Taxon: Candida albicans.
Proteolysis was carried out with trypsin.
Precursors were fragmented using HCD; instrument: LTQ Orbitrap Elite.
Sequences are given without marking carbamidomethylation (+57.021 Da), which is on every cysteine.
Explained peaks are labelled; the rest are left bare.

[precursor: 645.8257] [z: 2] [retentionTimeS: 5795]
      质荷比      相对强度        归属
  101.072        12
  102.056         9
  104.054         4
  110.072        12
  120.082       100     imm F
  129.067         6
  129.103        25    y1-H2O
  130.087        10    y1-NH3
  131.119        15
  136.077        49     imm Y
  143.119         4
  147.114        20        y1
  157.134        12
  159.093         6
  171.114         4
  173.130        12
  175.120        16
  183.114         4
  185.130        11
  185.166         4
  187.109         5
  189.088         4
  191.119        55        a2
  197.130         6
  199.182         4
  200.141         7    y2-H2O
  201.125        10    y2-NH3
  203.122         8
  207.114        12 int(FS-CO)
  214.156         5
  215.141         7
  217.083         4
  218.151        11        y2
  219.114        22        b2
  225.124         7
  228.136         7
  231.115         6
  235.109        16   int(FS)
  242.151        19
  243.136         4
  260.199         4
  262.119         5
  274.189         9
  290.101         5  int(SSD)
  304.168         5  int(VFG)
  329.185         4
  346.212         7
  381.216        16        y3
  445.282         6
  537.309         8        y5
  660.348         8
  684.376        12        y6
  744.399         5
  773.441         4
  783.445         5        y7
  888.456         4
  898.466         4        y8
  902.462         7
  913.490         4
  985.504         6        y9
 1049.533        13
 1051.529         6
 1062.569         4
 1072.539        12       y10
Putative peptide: AFSSDVFGVYAK
Match confidence: 0.99
Also possible: none in contention
PTMs: none | Chemical formula: C61H87N13O18 | Calculated mass: 1289.6292 Da | Error: +5.9 ppm | Matched intensity: 57% | From protein: Ornithine aminotransferase (CAR2, A0A1D8PL14) | Protein positions: 85-96 | Species: Candida albicans | Precursor neutral mass: 1289.637 Da | Stretches of unproven order: A1-F2, G8-V9
Likely also present: IQFGGDEVVQAK (2+), giving b2 (242.151), y3 (346.212), y4 (445.282), y9 (902.462), y10 (1049.533)